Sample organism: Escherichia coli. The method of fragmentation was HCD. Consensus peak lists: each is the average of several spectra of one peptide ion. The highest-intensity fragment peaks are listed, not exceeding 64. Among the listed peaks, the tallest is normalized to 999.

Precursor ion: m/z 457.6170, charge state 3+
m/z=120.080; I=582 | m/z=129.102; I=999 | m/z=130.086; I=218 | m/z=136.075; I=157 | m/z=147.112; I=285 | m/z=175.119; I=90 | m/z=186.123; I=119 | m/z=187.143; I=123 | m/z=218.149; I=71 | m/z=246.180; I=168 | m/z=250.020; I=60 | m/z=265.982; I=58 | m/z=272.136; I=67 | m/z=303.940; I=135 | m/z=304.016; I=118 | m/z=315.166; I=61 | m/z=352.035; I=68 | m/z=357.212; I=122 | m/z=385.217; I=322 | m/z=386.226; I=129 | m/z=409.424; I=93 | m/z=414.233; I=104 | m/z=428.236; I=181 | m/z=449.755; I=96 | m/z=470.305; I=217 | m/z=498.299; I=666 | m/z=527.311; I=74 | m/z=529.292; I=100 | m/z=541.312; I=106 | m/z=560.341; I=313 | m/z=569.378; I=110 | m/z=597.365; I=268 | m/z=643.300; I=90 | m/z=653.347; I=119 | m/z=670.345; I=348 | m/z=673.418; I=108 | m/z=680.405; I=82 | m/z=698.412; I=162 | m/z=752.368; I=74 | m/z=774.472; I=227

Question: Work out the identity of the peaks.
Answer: y1 +K 147.112, y2 +V 246.180, y5 +GKE 560.341, y6 +I 673.418, y7 +T 774.472, b2 +RD 272.136, b3 +L 385.217, b4 +I 498.299, b5 +V 597.365, b6 +T 698.412, y1-H2O 129.102, y1-NH3 130.086, y3-H2O 357.212, b6-H2O 680.405, a4 470.305, a5 569.378, internal GK 186.123, internal GKE 315.166, internal GKEV 414.233, b3 isotope 386.226

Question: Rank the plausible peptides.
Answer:
* RDLIVTIGKEVK | very high, 99%

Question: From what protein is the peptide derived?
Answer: Alpha-2-macroglobulin (yfhM, P76578), residues 133 to 144.

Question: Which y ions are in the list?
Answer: y1, y2, y5, y6 and y7.

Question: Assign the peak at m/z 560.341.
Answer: It is y5 at m/z 560.341: the last 5 residues (GKEVK), charge 1+.